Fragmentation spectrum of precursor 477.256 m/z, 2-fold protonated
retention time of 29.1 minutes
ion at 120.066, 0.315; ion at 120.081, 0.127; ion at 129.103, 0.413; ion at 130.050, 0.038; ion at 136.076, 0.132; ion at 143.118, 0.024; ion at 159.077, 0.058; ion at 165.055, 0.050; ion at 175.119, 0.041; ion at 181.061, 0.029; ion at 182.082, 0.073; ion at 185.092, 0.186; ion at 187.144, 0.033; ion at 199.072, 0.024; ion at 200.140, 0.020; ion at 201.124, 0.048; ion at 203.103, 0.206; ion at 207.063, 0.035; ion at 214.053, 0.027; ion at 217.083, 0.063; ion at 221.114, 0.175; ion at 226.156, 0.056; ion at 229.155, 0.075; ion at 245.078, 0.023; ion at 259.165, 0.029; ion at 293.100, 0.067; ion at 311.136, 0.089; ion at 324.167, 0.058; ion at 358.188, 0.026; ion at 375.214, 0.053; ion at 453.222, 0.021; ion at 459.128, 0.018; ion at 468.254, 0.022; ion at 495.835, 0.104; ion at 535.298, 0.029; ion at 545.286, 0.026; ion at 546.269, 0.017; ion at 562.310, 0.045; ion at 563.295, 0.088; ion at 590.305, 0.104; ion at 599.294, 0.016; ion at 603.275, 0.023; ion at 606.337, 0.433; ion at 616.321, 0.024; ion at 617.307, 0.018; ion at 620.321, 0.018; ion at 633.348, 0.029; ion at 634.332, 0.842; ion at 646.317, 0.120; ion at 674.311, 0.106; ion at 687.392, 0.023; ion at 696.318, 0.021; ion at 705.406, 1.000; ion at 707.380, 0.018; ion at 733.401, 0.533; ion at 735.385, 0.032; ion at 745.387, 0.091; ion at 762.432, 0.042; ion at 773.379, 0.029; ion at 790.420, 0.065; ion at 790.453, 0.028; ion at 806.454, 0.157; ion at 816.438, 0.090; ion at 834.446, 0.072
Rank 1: FARSTAVTT
Probability correct: 99%
Mods: none
Chemical formula: C41H68N12O14
Intensity explained: 62%
Backbone bonds with an ion: 5 of 8
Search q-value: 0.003
Species: Homo sapiens
Neutral mass: 952.497 Da
Order not fixed by the main ion series: F1-R3, S4-T5
Labelled peaks:
705.406: a(7)
634.332: b(6)
733.401: b(7)
606.337: a(6)
120.066: y(1)
203.103: y(2)-H2O
221.114: y(2)
806.454: a(8)
120.081: immonium F
816.438: b(8)-H2O
563.295: b(5)
834.446: b(8)
375.214: b(3)
535.298: a(5)
545.286: b(5)-H2O
358.188: b(3)-NH3
616.321: b(6)-H2O
468.254: parent-H2O^2
617.307: b(6)-NH3
546.269: b(5)-NH3

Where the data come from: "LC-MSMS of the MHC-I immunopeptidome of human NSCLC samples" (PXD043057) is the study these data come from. The sample material stems from Homo sapiens. Sample details: material: lung tumor tissue; clinical group: non-small cell lung carcinoma; extract: MHC class I immunoprecipitation (W6/32), eluted peptides. Note that the peptides were measured with no protease digestion. Instrument of acquisition: orbitrap.